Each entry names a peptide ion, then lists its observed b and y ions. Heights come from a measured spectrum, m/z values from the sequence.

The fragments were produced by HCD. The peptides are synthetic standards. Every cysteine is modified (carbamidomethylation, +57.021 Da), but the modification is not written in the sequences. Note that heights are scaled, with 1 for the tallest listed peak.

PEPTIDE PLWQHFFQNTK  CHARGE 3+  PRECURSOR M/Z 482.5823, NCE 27
• (147.1128;0.080) y1
• (211.1441;0.230) b2
• (248.1605;0.060) y2
• (331.6741;0.260) b5^2
• (362.2034;0.090) y3
• (392.7030;0.060) y6^2
• (397.2234;0.070) b3
• (405.2083;0.090) b6^2
• (461.2325;0.240) y7^2
• (490.2620;0.100) y4
• (525.2618;0.140) y8^2
• (542.7718;0.060) b8^2
• (599.7933;0.040) b9^2
• (618.3015;1.000) y9^2
• (637.3304;0.400) y5
• (650.3171;0.020) b10^2
• (662.3409;0.150) b5
• (674.8435;0.940) y10^2
• (784.3988;0.330) y6
• (809.4093;0.010) b6
• (921.4577;0.310) y7
• (956.4777;0.020) b7
• (1049.5164;0.060) y8

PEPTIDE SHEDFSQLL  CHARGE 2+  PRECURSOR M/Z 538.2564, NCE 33
• (132.1019;0.720) y1
• (225.0982;0.420) b2
• (245.1860;0.870) y2
• (352.1377;0.100) b6^2
• (354.1408;0.320) b3
• (469.1678;0.590) b4
• (616.2361;0.790) b5
• (703.2682;0.480) b6
• (831.3268;1.000) b7
• (944.4108;0.160) b8

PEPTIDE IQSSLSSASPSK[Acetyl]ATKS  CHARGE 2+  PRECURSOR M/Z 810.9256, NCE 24
• (234.1448;0.130) y2
• (242.1499;0.870) b2
• (329.1819;0.350) b3
• (335.1925;0.140) y3
• (406.2296;0.350) y4
• (416.2140;0.180) b4
• (529.2980;0.130) b5
• (754.3835;0.510) y15^2
• (760.4199;0.810) y7
• (774.3992;0.170) b8
• (847.4520;0.570) y8
• (861.4312;0.190) b9
• (918.4891;0.440) y9
• (1005.5211;0.590) y10
• (1092.5531;1.000) y11
• (1205.6372;0.540) y12
• (1292.6692;0.370) y13
• (1379.7013;0.940) y14
• (1387.7063;0.370) b14

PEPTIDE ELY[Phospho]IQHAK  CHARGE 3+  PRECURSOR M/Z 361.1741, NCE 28
• (147.1128;0.460) y1
• (178.1080;0.130) y3^2
• (218.1499;0.680) y2
• (298.6794;0.250) y5^2
• (355.2088;1.000) y3
• (420.1942;0.800) y6^2
• (476.7362;0.100) y7^2
• (483.2674;0.620) y4
• (596.3515;0.370) y5
• (839.3811;0.110) y6

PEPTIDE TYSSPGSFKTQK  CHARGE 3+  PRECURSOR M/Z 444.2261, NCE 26
• (147.1128;0.030) y1
• (265.1183;0.090) b2
• (376.2191;0.030) y3
• (398.2216;0.020) y7^2
• (446.7480;1.000) y8^2
• (490.2640;0.150) y9^2
• (504.3140;0.020) y4
• (533.7800;0.330) y10^2
• (615.3117;0.060) y11^2
• (651.3824;0.030) y5
• (738.4145;0.030) y6
• (795.4359;0.090) y7
• (892.4887;0.170) y8

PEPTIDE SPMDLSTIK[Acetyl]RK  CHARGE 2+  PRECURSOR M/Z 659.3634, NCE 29
• (147.1128;0.370) y1
• (185.0921;0.340) b2
• (303.2139;0.130) y2
• (316.1326;0.030) b3
• (431.1595;0.700) b4
• (444.2873;0.130) y7^2
• (473.3195;0.180) y3
• (501.8008;0.150) y8^2
• (544.2435;0.280) b5
• (567.3210;0.450) y9^2
• (586.3106;0.150) b10^2
• (586.4035;0.130) y4
• (615.8474;1.000) y10^2
• (687.4512;0.410) y5
• (774.4832;0.970) y6
• (887.5673;0.550) y7
• (1002.5942;0.640) y8
• (1133.6348;0.420) y9

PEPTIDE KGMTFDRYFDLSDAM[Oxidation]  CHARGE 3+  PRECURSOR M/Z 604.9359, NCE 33
• (166.0532;1.000) y1
• (186.1237;0.030) b2
• (237.0903;0.230) y2
• (317.1642;0.030) b3
• (352.1173;0.020) y3
• (418.2119;0.010) b4
• (418.7078;0.020) b7^2
• (500.2395;0.020) b8^2
• (565.2803;0.020) b5
• (573.7737;0.050) b9^2
• (631.2872;0.410) b10^2
• (680.3073;0.030) b6
• (687.8292;0.160) b11^2
• (731.3452;0.080) b12^2
• (788.8586;0.540) b13^2
• (824.3772;0.100) b14^2
• (1133.4932;0.070) y9
• (1261.5670;0.040) b10

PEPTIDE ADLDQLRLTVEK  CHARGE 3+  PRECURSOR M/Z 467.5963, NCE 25
• (147.1128;0.040) y1
• (187.0713;0.140) b2
• (276.1554;0.030) y2
• (300.1554;0.010) b3
• (373.2320;0.020) y6^2
• (375.2238;0.010) y3
• (429.7740;0.030) y7^2
• (493.8033;0.140) y8^2
• (551.3168;0.420) y9^2
• (589.3555;0.010) y5
• (607.8588;1.000) y10^2
• (665.3723;0.600) y11^2

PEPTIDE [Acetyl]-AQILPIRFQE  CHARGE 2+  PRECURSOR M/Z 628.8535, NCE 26
• (148.0604;0.020) y1
• (242.1135;0.410) b2
• (355.1976;0.730) b3
• (395.2163;0.040) y6^2
• (451.7584;0.020) y7^2
• (468.2816;0.160) b4
• (579.2885;0.030) y4
• (692.3726;0.010) y5
• (789.4254;1.000) y6
• (834.5196;0.020) b7
• (902.5094;0.220) y7
• (981.5880;0.010) b8
• (1015.5935;0.070) y8
• (1109.6466;0.010) b9

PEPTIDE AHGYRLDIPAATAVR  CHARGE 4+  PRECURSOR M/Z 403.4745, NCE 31
• (175.1190;0.280) y1
• (209.1033;0.340) b2
• (223.6397;0.050) y4^2
• (266.1248;0.020) b3
• (274.1874;0.270) y2
• (343.2032;0.010) y7^2
• (345.2245;0.490) y3
• (407.2037;1.000) b7^2
• (446.2722;0.470) y4
• (457.2587;0.010) y9^2
• (463.7458;0.740) b8^2
• (512.2722;0.260) b9^2
• (517.3093;0.220) y5
• (547.7907;0.190) b10^2
• (583.3093;0.020) b11^2
• (585.2892;0.010) b5
• (588.3464;0.060) y6
• (813.4002;0.180) b7
• (926.4843;0.170) b8
• (1094.5741;0.020) b10